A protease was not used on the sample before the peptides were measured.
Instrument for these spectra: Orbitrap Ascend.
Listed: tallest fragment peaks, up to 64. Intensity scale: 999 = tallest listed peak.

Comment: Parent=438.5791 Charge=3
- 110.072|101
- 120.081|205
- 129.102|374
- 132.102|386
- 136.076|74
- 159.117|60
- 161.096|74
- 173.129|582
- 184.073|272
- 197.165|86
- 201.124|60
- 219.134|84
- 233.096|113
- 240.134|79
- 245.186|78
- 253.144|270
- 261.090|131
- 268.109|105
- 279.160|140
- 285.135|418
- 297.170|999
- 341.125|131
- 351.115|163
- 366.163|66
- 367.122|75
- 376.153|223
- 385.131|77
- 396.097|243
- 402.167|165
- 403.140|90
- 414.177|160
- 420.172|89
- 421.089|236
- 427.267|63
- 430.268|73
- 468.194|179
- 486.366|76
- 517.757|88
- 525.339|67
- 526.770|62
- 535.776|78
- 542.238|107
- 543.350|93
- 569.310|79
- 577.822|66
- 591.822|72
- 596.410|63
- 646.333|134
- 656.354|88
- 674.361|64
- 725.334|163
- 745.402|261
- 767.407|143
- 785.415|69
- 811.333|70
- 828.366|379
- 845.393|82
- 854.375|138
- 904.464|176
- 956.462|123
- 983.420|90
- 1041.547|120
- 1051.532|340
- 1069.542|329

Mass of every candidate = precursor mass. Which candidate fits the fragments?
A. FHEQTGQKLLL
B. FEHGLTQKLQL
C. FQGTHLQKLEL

Answer A: FHEQTGQKLLL. Matches among the b and y ions: 10 for A, 3 for B and 2 for C.

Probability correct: 0.99
Marked peaks:
ion	m/z
y(1)	132.102
y(2)	245.186
y(4)	486.366
b(2)	285.135
b(3)	414.177
b(4)	542.238
b(7)	828.366
b(8)	956.462
b(9)	1069.542
b(10)^2+	591.822
b(7)-NH3	811.333
b(9)-H2O	1051.532
a(9)	1041.547
GQKL internal	427.267
imm(H)	110.072
imm(F)	120.081